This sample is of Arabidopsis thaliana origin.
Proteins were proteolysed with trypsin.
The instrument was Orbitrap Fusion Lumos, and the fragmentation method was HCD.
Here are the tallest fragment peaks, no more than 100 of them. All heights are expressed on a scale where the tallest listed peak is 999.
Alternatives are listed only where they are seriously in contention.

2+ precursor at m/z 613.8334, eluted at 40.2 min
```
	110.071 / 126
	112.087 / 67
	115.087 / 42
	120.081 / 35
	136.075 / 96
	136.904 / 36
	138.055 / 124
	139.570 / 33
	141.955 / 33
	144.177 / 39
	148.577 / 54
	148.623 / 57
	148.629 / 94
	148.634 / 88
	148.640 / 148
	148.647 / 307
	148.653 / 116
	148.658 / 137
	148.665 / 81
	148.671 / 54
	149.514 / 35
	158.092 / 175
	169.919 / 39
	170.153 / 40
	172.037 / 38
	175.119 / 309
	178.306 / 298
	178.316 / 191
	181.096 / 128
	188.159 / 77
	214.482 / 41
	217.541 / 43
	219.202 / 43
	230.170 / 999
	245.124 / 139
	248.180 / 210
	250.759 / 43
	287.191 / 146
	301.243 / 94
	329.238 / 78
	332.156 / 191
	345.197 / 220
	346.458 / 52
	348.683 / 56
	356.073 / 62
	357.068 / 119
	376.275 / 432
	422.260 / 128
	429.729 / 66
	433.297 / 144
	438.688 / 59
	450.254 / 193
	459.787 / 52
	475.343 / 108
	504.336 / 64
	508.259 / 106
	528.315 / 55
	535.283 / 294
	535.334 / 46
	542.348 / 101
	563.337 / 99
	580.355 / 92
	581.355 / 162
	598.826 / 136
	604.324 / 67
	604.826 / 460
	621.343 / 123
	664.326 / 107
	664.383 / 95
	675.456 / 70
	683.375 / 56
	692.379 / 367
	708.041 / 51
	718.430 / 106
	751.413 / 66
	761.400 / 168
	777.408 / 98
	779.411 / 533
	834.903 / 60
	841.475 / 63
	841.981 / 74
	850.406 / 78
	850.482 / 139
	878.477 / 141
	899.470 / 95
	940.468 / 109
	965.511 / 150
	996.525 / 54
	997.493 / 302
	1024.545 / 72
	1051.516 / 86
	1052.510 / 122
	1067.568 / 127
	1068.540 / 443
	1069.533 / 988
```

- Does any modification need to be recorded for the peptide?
  Yes (a TMT 6/10/11-plex tag on the N-terminus).

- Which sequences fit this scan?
  [+229.1629]-GYLESVSSR, firm, 99%

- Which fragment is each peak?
  112.087 Imm-R-17
136.075 Imm-Y
158.092 y1-17
175.119 y1
230.170 cleaved tag
245.124 y2-17
287.191 b1
332.156 y3-17
422.260 a2
450.254 b2
535.283 y5
563.337 b3
604.826 prec-18(2+)
664.326 y6
664.383 a4
692.379 b4
751.413 a5
761.400 b5-18
777.408 y7
779.411 b5
850.482 a6
878.477 b6
940.468 y8
965.511 b7

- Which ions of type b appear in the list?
  b1, b2, b3, b4, b5, b6 and b7.

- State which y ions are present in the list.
  y1, y5, y6, y7 and y8.

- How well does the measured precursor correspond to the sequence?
  Expected m/z 613.8326; deviation +1.4 ppm.